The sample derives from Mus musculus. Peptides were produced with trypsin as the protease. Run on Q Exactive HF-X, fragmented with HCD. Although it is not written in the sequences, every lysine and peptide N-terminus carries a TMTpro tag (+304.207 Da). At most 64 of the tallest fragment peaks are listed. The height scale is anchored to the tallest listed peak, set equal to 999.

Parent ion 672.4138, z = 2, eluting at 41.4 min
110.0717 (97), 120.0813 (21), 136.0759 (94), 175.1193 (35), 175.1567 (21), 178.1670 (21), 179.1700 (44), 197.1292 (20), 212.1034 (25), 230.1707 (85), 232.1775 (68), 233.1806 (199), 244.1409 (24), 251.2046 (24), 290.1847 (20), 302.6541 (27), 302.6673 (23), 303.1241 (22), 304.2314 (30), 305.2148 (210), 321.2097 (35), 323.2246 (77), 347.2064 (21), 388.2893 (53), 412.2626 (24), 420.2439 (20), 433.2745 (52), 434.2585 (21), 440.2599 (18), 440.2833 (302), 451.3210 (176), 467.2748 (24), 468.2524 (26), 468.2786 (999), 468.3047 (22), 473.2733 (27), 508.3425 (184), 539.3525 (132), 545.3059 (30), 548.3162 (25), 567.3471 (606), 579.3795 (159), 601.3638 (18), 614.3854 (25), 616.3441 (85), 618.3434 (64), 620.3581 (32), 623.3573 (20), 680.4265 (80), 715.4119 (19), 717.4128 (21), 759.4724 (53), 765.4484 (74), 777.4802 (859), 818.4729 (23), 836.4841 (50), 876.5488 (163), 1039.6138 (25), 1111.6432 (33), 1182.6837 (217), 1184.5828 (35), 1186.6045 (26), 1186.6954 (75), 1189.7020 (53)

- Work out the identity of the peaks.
  136.08 = imm. Y | 197.13 = internal-VP | 305.21 = tag ion | 440.28 = a1+ | 451.32 = y1+ | 468.28 = b1+ | 508.34 = y2+ | 539.35 = a2+ | 567.35 = b2+ | 579.38 = y3+ | 680.43 = y4+ | 759.47 = y5-H2O+ | 765.45 = b4+ | 777.48 = y5+ | 818.47 = b5-H2O+ | 836.48 = b5+ | 876.55 = y6+

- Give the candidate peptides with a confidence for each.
  1) YVPTAGK, probability 99%

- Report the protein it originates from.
  Synaptotagmin-5 (Syt5, Q9R0N5), residues 249 to 255 (shared; other genes: 2).

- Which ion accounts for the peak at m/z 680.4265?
  What appears at m/z 680.4265 is y4+, namely the last 4 residues (TAGK), charge 1+.

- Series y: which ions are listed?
  y1, y2, y3, y4, y5 and y6.

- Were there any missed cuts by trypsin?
  The peptide contains none.